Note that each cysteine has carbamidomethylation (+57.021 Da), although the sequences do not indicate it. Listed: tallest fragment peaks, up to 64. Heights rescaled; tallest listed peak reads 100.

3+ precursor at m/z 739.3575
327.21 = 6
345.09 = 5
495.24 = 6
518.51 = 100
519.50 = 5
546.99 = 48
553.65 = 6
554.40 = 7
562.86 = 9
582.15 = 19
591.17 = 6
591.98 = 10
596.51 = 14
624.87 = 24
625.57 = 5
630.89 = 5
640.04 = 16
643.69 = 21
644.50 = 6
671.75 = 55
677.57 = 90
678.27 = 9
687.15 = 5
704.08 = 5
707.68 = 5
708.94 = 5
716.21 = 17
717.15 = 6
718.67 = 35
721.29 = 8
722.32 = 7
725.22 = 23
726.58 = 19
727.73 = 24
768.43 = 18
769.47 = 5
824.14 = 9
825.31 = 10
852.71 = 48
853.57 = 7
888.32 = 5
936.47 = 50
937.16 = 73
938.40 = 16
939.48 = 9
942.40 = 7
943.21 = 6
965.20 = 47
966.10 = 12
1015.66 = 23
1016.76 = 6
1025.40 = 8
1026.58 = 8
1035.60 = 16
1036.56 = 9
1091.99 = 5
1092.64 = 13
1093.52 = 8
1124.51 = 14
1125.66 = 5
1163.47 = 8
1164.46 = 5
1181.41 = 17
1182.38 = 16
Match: GETGPAGRP[Oxidation]GEVGPP[Oxidation]GPPGPAGEK[Oxidation]
Probability correct: 70%
Runners-up: GETGP[Oxidation]AGRPGEVGPP[Oxidation]GPPGPAGEK[Oxidation] (10%); GETGPAGRP[Oxidation]GEVGP[Oxidation]PGPPGPAGEK[Oxidation] (10%)
From protein: Collagen alpha-1(I) chain (COL1A1, P02452); Observed mass: 2215.051 Da
Peak identities under the best match: 768.43 -> y8 | 825.31 -> y9 | 1035.60 -> y11 | 518.51 -> y11(2+) | 1092.64 -> y12 | 546.99 -> y12(2+) | 596.51 -> y13(2+) | 824.14 -> y17(2+) | 852.71 -> y18(2+) | 888.32 -> y19(2+) | 936.47 -> y20(2+) | 624.87 -> y20(3+) | 965.20 -> y21(2+) | 643.69 -> y21(3+) | 1015.66 -> y22(2+) | 677.57 -> y22(3+) | 345.09 -> b4 | 726.58 -> b8 | 1025.40 -> b11 | 1124.51 -> b12 | 562.86 -> b12(2+) | 1181.41 -> b13 | 640.04 -> b14(2+) | 725.22 -> b16(2+) | 327.21 -> b4-H2O | 495.24 -> b6-H2O | 630.89 -> b14-H2O(2+) | 769.47 -> y8 iso1 | 1036.56 -> y11 iso1 | 1093.52 -> y12 iso1 | 1125.66 -> b12 iso1 | 1182.38 -> b13 iso1

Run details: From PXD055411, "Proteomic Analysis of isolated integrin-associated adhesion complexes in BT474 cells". Sample organism: Homo sapiens. Recorded for this sample: strain: BT474; material: isolated integrin-associated adhesion complexes. Source instrument: LTQ FT. Fragment tolerance: 0.5 m/z.